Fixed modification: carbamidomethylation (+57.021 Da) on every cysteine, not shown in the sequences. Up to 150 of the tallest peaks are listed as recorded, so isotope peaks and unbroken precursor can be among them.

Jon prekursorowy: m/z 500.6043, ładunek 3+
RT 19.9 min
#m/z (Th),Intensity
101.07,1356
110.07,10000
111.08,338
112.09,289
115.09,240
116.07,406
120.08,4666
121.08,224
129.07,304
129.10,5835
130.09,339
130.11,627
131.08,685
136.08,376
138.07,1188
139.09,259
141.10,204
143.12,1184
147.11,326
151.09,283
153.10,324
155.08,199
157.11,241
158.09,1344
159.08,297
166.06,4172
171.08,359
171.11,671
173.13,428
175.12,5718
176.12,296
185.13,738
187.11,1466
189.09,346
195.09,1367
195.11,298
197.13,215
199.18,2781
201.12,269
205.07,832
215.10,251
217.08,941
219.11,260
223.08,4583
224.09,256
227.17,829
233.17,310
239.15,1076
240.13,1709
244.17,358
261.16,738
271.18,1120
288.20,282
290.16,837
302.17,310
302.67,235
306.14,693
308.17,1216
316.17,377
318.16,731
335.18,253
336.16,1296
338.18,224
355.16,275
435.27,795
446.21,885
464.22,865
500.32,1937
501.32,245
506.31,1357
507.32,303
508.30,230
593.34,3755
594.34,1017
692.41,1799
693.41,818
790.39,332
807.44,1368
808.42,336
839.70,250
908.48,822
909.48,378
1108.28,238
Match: [Formyl]-HGLQKTDVSAFLR (0.85) / none of these (0.15)
Mass error: +1.2 ppm
Intensity explained: 73%
Backbone bonds with an ion: 12 of 12
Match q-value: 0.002
Protein match: NACHT, LRR and PYD domains-containing protein 3 (Nlrp3, Q8R4B8)
Residues the ladder does not order: none
Peak labels:
* 101.07 = Imm-Q
* 110.07 = Imm-H
* 111.08 = Imm-H 13C
* 112.09 = Imm-R-NH3
* 120.08 = Imm-F
* 121.08 = Imm-F 13C
* 131.08 = int. SA-CO
* 138.07 = a(1)
* 143.12 = int. GL-CO
* 157.11 = y(1)-H2O
* 158.09 = y(1)-NH3
* 159.08 = int. SA
* 166.06 = b(1)
* 171.11 = int. GL
* 175.12 = y(1)
* 176.12 = y(1) 13C
* 187.11 = int. VS
* 189.09 = int. TD-CO
* 195.09 = a(2)
* 205.07 = b(2)-H2O
* 215.10 = int. DV
* 217.08 = int. TD
* 219.11 = int. AF
* 223.08 = b(2)
* 224.09 = b(2) 13C
* 233.17 = int. FL-CO
* 261.16 = int. FL
* 271.18 = y(2)-NH3
* 288.20 = y(2)
* 306.14 = int. SAF
* 308.17 = a(3)
* 318.16 = b(3)-H2O
* 336.16 = b(3)
* 338.18 = b(6)-H2O^2+
* 435.27 = y(3)
* 446.21 = b(4)-H2O
* 464.22 = b(4)
* 506.31 = y(4)
* 507.32 = y(4) 13C
* 593.34 = y(5)
* 594.34 = y(5) 13C
* 692.41 = y(6)
* 693.41 = y(6) 13C
* 790.39 = b(7)-H2O
* 807.44 = y(7)
* 908.48 = y(8)
* 909.48 = y(8) 13C

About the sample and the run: The sample derives from Mus musculus. The protease here was trypsin. Setup: Q Exactive HF, HCD.